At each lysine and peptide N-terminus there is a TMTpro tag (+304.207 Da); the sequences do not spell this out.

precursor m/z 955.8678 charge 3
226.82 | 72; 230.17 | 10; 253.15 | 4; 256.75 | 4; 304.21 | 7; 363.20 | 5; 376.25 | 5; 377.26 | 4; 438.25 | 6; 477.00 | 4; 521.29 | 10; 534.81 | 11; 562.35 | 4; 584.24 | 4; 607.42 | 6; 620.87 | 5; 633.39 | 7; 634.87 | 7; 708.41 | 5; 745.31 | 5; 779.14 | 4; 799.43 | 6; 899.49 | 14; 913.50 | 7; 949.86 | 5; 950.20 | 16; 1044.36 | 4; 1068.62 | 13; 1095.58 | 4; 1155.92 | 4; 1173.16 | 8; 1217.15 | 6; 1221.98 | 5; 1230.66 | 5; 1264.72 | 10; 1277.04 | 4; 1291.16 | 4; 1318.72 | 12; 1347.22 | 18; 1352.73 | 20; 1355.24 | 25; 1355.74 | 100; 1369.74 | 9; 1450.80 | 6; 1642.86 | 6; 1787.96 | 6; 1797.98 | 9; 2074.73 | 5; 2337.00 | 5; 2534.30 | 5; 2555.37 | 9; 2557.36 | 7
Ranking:
#1 TDKDSLFWGEQTIERK, very high, 99%
Modifications: only the fixed ones; Molecular formula: C110[13C]21H208N26[15N]6O38; Theoretical neutral mass: 2864.5854 Da; Precursor error: -1.3 ppm; Matched intensity: 26%
Matched peaks:
226.82 | 72 (unassigned); 230.17 | 10 (unassigned); 253.15 | 4 (unassigned); 256.75 | 4 (unassigned); 304.21 | 7 (y2^2); 363.20 | 5 (unassigned); 376.25 | 5 (unassigned); 377.26 | 4 (unassigned); 438.25 | 6 (unassigned); 477.00 | 4 (unassigned); 521.29 | 10 (b2); 534.81 | 11 (b4^2); 562.35 | 4 (unassigned); 584.24 | 4 (unassigned); 607.42 | 6 (y2); 620.87 | 5 (unassigned); 633.39 | 7 (unassigned); 634.87 | 7 (b6^2); 708.41 | 5 (b7^2); 745.31 | 5 (unassigned); 779.14 | 4 (unassigned); 799.43 | 6 (y10^2); 899.49 | 14 (y12^2); 913.50 | 7 (unassigned); 949.86 | 5 (parent-H2O^3); 950.20 | 16 (parent-NH3^3); 1044.36 | 4 (unassigned); 1068.62 | 13 (b4); 1095.58 | 4 (unassigned); 1155.92 | 4 (unassigned); 1173.16 | 8 (y14^2); 1217.15 | 6 (unassigned); 1221.98 | 5 (unassigned); 1230.66 | 5 (y15^2); 1264.72 | 10 (y8); 1277.04 | 4 (unassigned); 1291.16 | 4 (unassigned); 1318.72 | 12 (unassigned); 1347.22 | 18 (unassigned); 1352.73 | 20 (unassigned); 1355.24 | 25 (unassigned); 1355.74 | 100 (unassigned); 1369.74 | 9 (unassigned); 1450.80 | 6 (y9); 1642.86 | 6 (unassigned); 1787.96 | 6 (b10); 1797.98 | 9 (y12); 2074.73 | 5 (unassigned); 2337.00 | 5 (unassigned); 2534.30 | 5 (unassigned); 2555.37 | 9 (unassigned); 2557.36 | 7 (unassigned)

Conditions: The digesting enzyme was trypsin. The mass spectrometer used for acquisition was Orbitrap Fusion Lumos.